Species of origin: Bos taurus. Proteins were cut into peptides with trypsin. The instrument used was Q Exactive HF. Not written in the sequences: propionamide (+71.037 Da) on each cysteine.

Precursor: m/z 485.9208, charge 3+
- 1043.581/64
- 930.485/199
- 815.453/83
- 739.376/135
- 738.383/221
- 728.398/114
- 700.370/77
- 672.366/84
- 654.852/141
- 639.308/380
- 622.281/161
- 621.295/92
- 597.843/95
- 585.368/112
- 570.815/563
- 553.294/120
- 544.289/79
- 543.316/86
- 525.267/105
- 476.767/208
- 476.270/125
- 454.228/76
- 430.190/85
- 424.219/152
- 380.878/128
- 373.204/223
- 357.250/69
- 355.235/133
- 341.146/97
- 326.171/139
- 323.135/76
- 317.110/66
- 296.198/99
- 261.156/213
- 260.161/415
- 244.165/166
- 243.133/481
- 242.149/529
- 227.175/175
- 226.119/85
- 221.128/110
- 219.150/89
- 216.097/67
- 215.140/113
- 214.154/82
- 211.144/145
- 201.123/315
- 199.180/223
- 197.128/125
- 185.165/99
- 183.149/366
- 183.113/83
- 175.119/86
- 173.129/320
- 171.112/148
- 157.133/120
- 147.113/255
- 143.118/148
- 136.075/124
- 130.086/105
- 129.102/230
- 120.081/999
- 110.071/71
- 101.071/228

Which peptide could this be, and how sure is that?
LEAGTVFVNTYNK [0.99]

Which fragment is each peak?
120.081 = imm. F, 129.102 = y1-H2O+, 130.086 = y1-NH3+, 136.075 = imm. Y, 147.113 = y1+, 215.140 = a2+, 243.133 = b2+, 261.156 = y2+, 424.219 = y3+, 454.228 = b5-H2O+, 525.267 = y4+, 553.294 = b6-H2O+, 621.295 = y5-H2O+, 622.281 = y5-NH3+, 639.308 = y5+, 700.370 = b7-H2O+, 738.383 = y6+

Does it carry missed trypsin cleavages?
Zero missed sites.

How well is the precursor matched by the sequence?
theoretical_mz=485.9208; error=0.0 ppm.

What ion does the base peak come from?
m/z 120.081 is due to imm. F, that is, the immonium ion of phenylalanine.

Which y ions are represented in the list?
y1, y2, y3, y4, y5 and y6.